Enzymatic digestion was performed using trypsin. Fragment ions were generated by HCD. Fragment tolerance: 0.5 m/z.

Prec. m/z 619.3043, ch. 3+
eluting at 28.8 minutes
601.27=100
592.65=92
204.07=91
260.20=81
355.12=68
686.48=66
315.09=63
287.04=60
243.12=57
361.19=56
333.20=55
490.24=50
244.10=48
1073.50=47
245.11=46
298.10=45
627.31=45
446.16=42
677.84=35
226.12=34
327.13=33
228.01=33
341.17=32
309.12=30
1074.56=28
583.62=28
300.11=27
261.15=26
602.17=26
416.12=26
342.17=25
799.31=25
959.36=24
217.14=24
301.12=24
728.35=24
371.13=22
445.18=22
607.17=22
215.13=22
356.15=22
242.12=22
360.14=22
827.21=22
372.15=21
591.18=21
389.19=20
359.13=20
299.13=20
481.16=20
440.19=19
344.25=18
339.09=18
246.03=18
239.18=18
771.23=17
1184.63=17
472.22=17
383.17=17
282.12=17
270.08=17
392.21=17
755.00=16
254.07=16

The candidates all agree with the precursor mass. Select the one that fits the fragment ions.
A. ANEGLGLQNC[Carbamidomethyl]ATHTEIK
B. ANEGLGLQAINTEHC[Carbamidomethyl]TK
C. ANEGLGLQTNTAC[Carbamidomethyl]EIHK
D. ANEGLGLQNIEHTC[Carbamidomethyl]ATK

Choice A, ANEGLGLQNC[Carbamidomethyl]ATHTEIK. Ion matches (b and y): 14 for A, 7 for B, 6 for C and 8 for D.

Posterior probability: 0.99
Peak labels: 601.27: y10++, 260.20: y2+, 355.12: b4-NH3+, 686.48: y12++, 315.09: b3+, 287.04: a3+, 243.12: y2-NH3+ or b5++, 490.24: y4+, 1073.50: y9+, 298.10: b3-NH3+, 627.31: y5+, 1074.56: y9+ iso1, 799.31: y7+ or b15++, 959.36: y8+, 728.35: y6+, 356.15: b4-NH3+ iso1, 242.12: y2-H2O+, 389.19: y3+, 440.19: b9-H2O++, 771.23: y14++, 472.22: y4-H2O+, 383.17: b8-H2O++, 392.21: b8++